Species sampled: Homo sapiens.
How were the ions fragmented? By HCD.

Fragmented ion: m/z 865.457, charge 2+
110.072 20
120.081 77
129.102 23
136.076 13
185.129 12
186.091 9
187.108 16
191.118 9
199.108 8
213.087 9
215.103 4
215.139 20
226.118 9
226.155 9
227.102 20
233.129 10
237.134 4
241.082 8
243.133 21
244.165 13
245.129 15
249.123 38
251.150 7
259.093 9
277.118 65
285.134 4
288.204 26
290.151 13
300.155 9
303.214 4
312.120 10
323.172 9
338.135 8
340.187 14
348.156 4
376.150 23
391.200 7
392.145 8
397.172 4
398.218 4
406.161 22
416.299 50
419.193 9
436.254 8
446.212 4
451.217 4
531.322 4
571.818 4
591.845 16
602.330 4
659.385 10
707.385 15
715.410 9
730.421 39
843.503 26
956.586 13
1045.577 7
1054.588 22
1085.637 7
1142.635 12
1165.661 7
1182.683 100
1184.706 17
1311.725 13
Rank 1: AAFEEPELLAQDIRK, 0.99
Modified residues: none; Elemental formula: C77H124N20O25; Calculated monoisotopic mass: 1728.9046 Da; Cleavages seen: 11 of 14; Precursor neutral mass: 1728.899 Da; Residues whose order the peaks leave open: A1-F3, R14-K15
Ion assignments:
immonium F	120.081
y1-H2O	129.102
b3	290.151
y2	303.214
PEL internal	340.187
AFE internal	348.156
a4	391.200
FEE internal	406.161
y3	416.299
b4	419.193
y4	531.322
y10 2+	591.845
y5	659.385
y6	730.421
y7	843.503
y8	956.586
y9	1085.637
y10-NH3	1165.661
y10	1182.683
y11	1311.725